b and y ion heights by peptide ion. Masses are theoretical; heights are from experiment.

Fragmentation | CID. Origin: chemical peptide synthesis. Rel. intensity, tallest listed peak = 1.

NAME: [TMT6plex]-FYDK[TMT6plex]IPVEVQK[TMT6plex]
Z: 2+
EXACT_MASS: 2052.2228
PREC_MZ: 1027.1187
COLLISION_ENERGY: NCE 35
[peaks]
928.567	1.00 (y6+)
699.958	0.86 (y8++)
1125.671	0.68 (b5+)
655.329	0.55 (b3+)
1398.908	0.55 (y8+)
1012.587	0.23 (b4+)
1450.835	0.21 (b8+)
839.003	0.16 (y10++)
603.403	0.15 (y3+)
1549.903	0.14 (b9+)
1677.962	0.14 (b10+)
376.276	0.12 (y1+)
839.484	0.12 (b10++)
1041.651	0.12 (y7+)
504.334	0.11 (y2+)
732.445	0.11 (y4+)
1321.792	0.09 (b7+)
377.239	0.08 (b1+)
1676.999	0.07 (y10+)
1513.935	0.05 (y9+)
540.302	0.04 (b2+)
725.921	0.04 (b8++)
757.471	0.03 (y9++)
563.339	0.02 (b5++)
775.455	0.02 (b9++)
831.514	0.01 (y5+)
$$$$

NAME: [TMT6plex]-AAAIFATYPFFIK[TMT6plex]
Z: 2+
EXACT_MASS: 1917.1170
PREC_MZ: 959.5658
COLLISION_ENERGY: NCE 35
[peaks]
880.549	1.00 (y5+)
875.519	0.40 (b7+)
1362.766	0.40 (y9+)
556.366	0.37 (b4+)
443.282	0.34 (b3+)
774.471	0.34 (b6+)
1043.613	0.33 (y6+)
1144.660	0.32 (y7+)
703.434	0.26 (b5+)
1215.698	0.26 (y8+)
376.276	0.16 (y1+)
372.244	0.15 (b2+)
1038.582	0.13 (b8+)
1475.850	0.13 (y10+)
489.360	0.11 (y2+)
636.428	0.10 (y3+)
301.207	0.07 (b1+)
783.497	0.07 (y4+)
773.947	0.06 (y11++)
1429.772	0.05 (b11+)
1542.856	0.05 (b12+)
681.887	0.04 (y9++)
1546.887	0.04 (y11+)
1617.924	0.04 (y12+)
1282.703	0.03 (b10+)
572.834	0.02 (y7++)
738.429	0.02 (y10++)
809.466	0.02 (y12++)
1135.635	0.02 (b9+)
$$$$

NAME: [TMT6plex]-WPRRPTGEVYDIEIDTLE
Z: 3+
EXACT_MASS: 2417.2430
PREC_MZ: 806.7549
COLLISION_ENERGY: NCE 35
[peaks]
914.981	1.00 (b13++)
1029.036	0.82 (b15++)
1079.560	0.64 (b16++)
971.523	0.44 (b14++)
793.917	0.38 (b11++)
1136.102	0.27 (b17++)
850.460	0.22 (b12++)
736.404	0.13 (b10++)
1080.626	0.13 (b7+)
605.338	0.09 (b8++)
832.430	0.07 (y7+)
654.872	0.04 (b9++)
719.346	0.04 (y6+)
261.145	0.02 (y2+)
$$$$

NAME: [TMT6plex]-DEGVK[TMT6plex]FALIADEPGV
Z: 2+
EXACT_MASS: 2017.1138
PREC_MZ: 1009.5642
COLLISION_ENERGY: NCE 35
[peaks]
873.988	1.00 (b12++)
809.466	0.60 (b11++)
716.434	0.22 (b9++)
659.892	0.18 (b8++)
751.953	0.15 (b10++)
951.025	0.07 (b14++)
603.350	0.06 (b7++)
922.514	0.05 (b13++)
1318.777	0.04 (b8+)
1431.861	0.04 (b9+)
1746.968	0.04 (b12+)
987.588	0.03 (b5+)
1205.693	0.03 (b7+)
1617.925	0.03 (b11+)
345.197	0.02 (b1+)
1134.656	0.02 (b6+)
1502.898	0.02 (b10+)
474.240	0.01 (b2+)
630.330	0.01 (b4+)
700.351	0.01 (y7+)
837.469	0.01 (y14++)
1388.799	0.01 (y11+)
$$$$

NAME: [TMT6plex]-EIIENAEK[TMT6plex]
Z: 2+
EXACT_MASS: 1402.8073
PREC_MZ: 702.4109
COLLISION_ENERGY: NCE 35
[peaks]
932.525	1.00 (y6+)
472.297	0.98 (b2+)
359.213	0.93 (b1+)
819.441	0.89 (y5+)
585.381	0.80 (b3+)
1045.609	0.72 (y7+)
690.398	0.69 (y4+)
376.276	0.64 (y1+)
1028.546	0.63 (b7+)
714.424	0.60 (b4+)
576.355	0.38 (y3+)
505.318	0.34 (y2+)
828.466	0.33 (b5+)
899.504	0.30 (b6+)
$$$$

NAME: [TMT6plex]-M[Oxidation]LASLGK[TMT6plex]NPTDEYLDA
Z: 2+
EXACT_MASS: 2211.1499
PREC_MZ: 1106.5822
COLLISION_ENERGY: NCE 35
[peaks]
1062.058	1.00 (b15++)
801.950	0.41 (b11++)
948.003	0.35 (b13++)
1004.545	0.33 (b14++)
866.471	0.19 (b12++)
1451.722	0.12 (y11+)
1289.765	0.11 (b8+)
923.399	0.08 (y8+)
1651.838	0.07 (y13+)
761.443	0.06 (b5+)
1175.722	0.06 (b7+)
645.386	0.05 (b8++)
697.854	0.05 (y10++)
561.327	0.04 (b3+)
1564.806	0.04 (y12+)
648.359	0.03 (b4+)
744.436	0.03 (b10++)
1037.442	0.03 (y9+)
1722.875	0.03 (y14+)
377.206	0.02 (b1+)
490.290	0.02 (b2+)
818.464	0.02 (b6+)
1394.700	0.02 (y10+)
1835.959	0.02 (y15+)
1602.893	0.01 (b11+)
$$$$

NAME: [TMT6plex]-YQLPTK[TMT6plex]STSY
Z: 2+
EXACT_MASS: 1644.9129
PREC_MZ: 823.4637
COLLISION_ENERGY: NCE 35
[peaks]
1012.551	1.00 (y7+)
521.292	0.60 (b2+)
634.376	0.47 (b3+)
732.927	0.33 (b9++)
689.411	0.30 (b8++)
1125.635	0.25 (y8+)
595.371	0.24 (b6++)
814.451	0.23 (y5+)
393.234	0.20 (b1+)
638.887	0.18 (b7++)
1253.694	0.17 (y9+)
915.498	0.04 (y6+)
731.429	0.02 (b4+)
832.477	0.02 (b5+)
506.779	0.01 (y7++)
$$$$

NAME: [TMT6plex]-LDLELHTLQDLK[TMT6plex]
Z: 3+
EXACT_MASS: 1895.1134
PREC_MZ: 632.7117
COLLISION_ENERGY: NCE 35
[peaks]
732.445	1.00 (y4+)
526.303	0.95 (b7++)
700.408	0.94 (b4+)
489.360	0.88 (y2+)
604.387	0.78 (y3+)
704.388	0.66 (b10++)
813.492	0.64 (b5+)
376.276	0.60 (y1+)
845.529	0.59 (y5+)
646.874	0.58 (b9++)
475.779	0.57 (b6++)
598.864	0.56 (y8++)
946.577	0.42 (y6+)
760.930	0.34 (b11++)
582.845	0.30 (b8++)
458.281	0.26 (b2+)
542.322	0.26 (y7++)
719.927	0.21 (y10++)
950.551	0.16 (b6+)
571.365	0.06 (b3+)
777.440	0.04 (y11++)
343.254	0.03 (b1+)
366.726	0.03 (y4++)
473.792	0.03 (y6++)
663.385	0.03 (y9++)
1051.599	0.01 (b7+)
1083.636	0.01 (y7+)
$$$$

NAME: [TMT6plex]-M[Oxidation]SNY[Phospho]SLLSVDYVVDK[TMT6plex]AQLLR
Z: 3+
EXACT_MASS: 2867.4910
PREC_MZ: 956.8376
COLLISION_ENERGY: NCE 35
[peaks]
479.324	1.00 (y6++)
717.438	0.96 (y10++)
924.543	0.93 (y14++)
908.342	0.52 (b5+)
600.383	0.19 (y5+)
1347.697	0.15 (b19++)
1435.638	0.15 (b10+)
824.485	0.13 (y12++)
774.951	0.12 (y11++)
868.001	0.11 (y13++)
1171.736	0.11 (y8+)
1072.668	0.10 (y7+)
635.906	0.09 (y9++)
1135.065	0.09 (b15++)
1203.138	0.09 (y18++)
1246.654	0.09 (y19++)
586.372	0.08 (y8++)
1021.426	0.08 (b6+)
1270.804	0.08 (y9+)
821.310	0.07 (b4+)
1291.155	0.07 (b18++)
1848.079	0.07 (y14+)
1911.865	0.07 (b14+)
529.346	0.06 (y4+)
1024.601	0.06 (y16++)
1134.510	0.06 (b7+)
1146.116	0.06 (y17++)
1170.584	0.06 (b16++)
377.206	0.05 (b1+)
536.837	0.05 (y7++)
981.085	0.05 (y15++)
401.287	0.04 (y3+)
1234.613	0.04 (b17++)
1320.611	0.04 (b9+)
1433.868	0.04 (y10+)
1548.895	0.04 (y11+)
957.641	0.03 (y6+)
1221.542	0.03 (b8+)
464.238	0.02 (b2+)
578.281	0.02 (b3+)
1734.995	0.02 (y13+)
1796.838	0.01 (b13+)
$$$$

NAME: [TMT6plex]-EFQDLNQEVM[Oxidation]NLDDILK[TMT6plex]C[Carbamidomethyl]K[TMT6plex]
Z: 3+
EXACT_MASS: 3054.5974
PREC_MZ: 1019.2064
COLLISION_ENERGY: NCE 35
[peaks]
560.370	1.00 (y5++)
617.883	0.86 (y6++)
749.367	0.86 (b4+)
1154.126	0.71 (y15++)
976.494	0.57 (b6+)
1349.786	0.43 (y7+)
376.276	0.29 (y1+)
536.306	0.29 (y2+)
788.960	0.29 (y9++)
862.451	0.29 (b5+)
893.564	0.29 (y3+)
1233.595	0.29 (b8+)
1234.759	0.29 (y6+)
1332.663	0.29 (b9+)
1006.648	0.14 (y4+)
1104.552	0.14 (b7+)
1211.640	0.14 (y16++)
1260.656	0.14 (b17++)
1340.672	0.14 (b18++)
$$$$

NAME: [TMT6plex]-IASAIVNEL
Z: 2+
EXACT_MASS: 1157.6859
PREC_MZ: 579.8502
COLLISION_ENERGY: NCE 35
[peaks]
784.513	1.00 (b6+)
685.445	0.92 (b5+)
375.187	0.35 (y3+)
474.256	0.35 (y4+)
898.556	0.27 (b7+)
343.254	0.23 (b1+)
501.323	0.12 (b3+)
572.361	0.12 (b4+)
261.145	0.08 (y2+)
414.291	0.08 (b2+)
816.446	0.08 (y8+)
745.409	0.04 (y7+)
1027.599	0.04 (b8+)
$$$$

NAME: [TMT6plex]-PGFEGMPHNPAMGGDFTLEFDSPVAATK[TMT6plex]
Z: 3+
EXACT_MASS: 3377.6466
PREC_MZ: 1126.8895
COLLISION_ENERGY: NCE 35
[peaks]
1239.059	1.00 (b21++)
902.551	0.90 (y7+)
815.519	0.81 (y6+)
1196.572	0.81 (b9+)
848.417	0.75 (b6+)
862.890	0.74 (b15++)
1108.011	0.65 (b19++)
1017.578	0.59 (y8+)
1164.646	0.56 (y9+)
1282.575	0.52 (b22++)
1293.625	0.47 (b10+)
1082.529	0.45 (b8+)
1092.048	0.44 (y19++)
598.790	0.42 (b9++)
682.835	0.40 (b11++)
1043.522	0.35 (y18++)
1181.545	0.33 (b20++)
986.948	0.32 (b17++)
1406.773	0.28 (y11+)
936.424	0.27 (b16++)
619.398	0.22 (y4+)
660.355	0.21 (b4+)
1380.635	0.21 (b24++)
548.361	0.20 (y3+)
717.377	0.19 (b5+)
1507.821	0.19 (y12+)
376.276	0.17 (y1+)
748.355	0.17 (b12++)
1654.889	0.17 (y13+)
718.466	0.16 (y5+)
477.323	0.15 (y2+)
1266.125	0.15 (y22++)
1451.672	0.13 (b26++)
1495.702	0.11 (b12+)
885.462	0.10 (y14++)
1364.662	0.10 (b11+)
1883.959	0.10 (y16+)
776.866	0.09 (b13++)
805.376	0.09 (b14++)
945.470	0.09 (b7+)
1416.154	0.09 (b25++)
531.313	0.08 (b3+)
647.348	0.08 (y10++)
541.768	0.07 (b8++)
1008.003	0.07 (y17++)
1149.070	0.06 (y20++)
1552.724	0.06 (b13+)
827.948	0.05 (y13++)
942.483	0.05 (y16++)
1217.599	0.05 (y21++)
1331.646	0.05 (y23++)
1498.212	0.05 (y26++)
1724.772	0.05 (b15+)
913.972	0.04 (y15++)
1331.101	0.04 (b23++)
754.414	0.03 (y12++)
1360.156	0.03 (y24++)
1424.678	0.03 (y25++)
1526.723	0.03 (y27++)
1609.745	0.03 (b14+)
1826.937	0.03 (y15+)
384.244	0.02 (b2+)
509.293	0.02 (y8++)
582.827	0.02 (y9++)
703.890	0.02 (y11++)
1769.916	0.02 (y14+)
408.263	0.01 (y6++)
1502.196	0.01 (b27++)
$$$$